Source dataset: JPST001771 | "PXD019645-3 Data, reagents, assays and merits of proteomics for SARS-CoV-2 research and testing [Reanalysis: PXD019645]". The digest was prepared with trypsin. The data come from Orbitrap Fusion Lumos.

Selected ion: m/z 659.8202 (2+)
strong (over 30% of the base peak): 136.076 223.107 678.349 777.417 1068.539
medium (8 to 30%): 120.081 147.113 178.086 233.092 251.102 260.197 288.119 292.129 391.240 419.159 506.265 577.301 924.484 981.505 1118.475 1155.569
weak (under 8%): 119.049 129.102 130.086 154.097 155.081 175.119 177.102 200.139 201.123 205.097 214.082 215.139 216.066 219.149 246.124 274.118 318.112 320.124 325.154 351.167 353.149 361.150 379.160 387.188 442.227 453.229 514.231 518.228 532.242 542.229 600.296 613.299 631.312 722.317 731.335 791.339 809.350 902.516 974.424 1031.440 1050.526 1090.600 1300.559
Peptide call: YSSGFVTADMIK
Match confidence: 0.99
Competing matches: nothing close
Modified residues: none
Precursor error: -1.2 ppm
Matched intensity: 81%
Bond coverage: 11 of 11
Observed mass: 1317.626 Da
Residues whose order the peaks leave open: none
Peak labels:
120.081,Imm-F
129.102,y1-18
130.086,y1-17
136.076,Imm-Y
147.113,y1
177.102,int GF-28
201.123,int VT
205.097,int GF
223.107,a2
233.092,b2-18
251.102,b2
260.197,y2
274.118,int SGF-18
288.119,int TAD
292.129,int SGF
318.112,int ADM
320.124,b3-18
379.160,int SSGF
387.188,int VTAD
391.240,y3
419.159,int TADM
506.265,y4
514.231,a5
542.229,b5
577.301,y5
678.349,y6
777.417,y7
924.484,y8
981.505,y9
1050.526,y10-18
1068.539,y10
1155.569,y11